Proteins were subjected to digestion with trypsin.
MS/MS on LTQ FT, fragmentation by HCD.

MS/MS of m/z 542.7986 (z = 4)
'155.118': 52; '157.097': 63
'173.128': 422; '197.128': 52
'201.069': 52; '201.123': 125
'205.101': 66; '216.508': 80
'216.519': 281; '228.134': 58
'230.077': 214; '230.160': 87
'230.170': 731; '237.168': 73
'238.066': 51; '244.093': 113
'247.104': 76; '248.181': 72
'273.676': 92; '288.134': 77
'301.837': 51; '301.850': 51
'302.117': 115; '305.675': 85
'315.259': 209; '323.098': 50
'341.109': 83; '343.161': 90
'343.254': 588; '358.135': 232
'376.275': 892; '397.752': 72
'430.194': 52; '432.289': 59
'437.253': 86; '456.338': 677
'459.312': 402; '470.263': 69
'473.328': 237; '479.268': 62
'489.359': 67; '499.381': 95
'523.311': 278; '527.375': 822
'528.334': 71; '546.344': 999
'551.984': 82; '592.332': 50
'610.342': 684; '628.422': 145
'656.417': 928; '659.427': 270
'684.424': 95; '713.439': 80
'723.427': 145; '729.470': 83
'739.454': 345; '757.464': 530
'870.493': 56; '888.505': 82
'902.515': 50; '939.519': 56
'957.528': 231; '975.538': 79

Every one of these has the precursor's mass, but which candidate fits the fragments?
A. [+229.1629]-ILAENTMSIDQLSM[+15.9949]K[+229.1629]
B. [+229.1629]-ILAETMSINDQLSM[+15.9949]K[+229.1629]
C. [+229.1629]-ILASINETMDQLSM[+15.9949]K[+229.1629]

B, that is, [+229.1629]-ILAETMSINDQLSM[+15.9949]K[+229.1629]. Ion types: b and y; matched: 9 for A, 12 for B and 8 for C.

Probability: 0.99
Ions assigned: 173.128 [SI-CO internal], 201.123 [SI internal], 228.134 [IN internal], 230.077 [ND internal], 230.170 [intact tag], 244.093 [DQ internal], 273.676 [y3-CH4SO++], 305.675 [y3++], 315.259 [a1], 343.161 [IND internal], 343.254 [b1], 358.135 [NDQ internal], 376.275 [y1], 430.194 [SIND internal], 456.338 [b2], 459.312 [y2-CH4SO], 499.381 [a3], 523.311 [y2], 527.375 [b3], 546.344 [y3-CH4SO], 592.332 [y3-H2O], 610.342 [y3], 628.422 [a4], 656.417 [b4], 659.427 [y4-CH4SO], 723.427 [y4], 729.470 [a5], 739.454 [b5-H2O], 757.464 [b5], 870.493 [b6-H2O], 888.505 [b6], 902.515 [y6-CH4SO], 957.528 [b7-H2O], 975.538 [b7]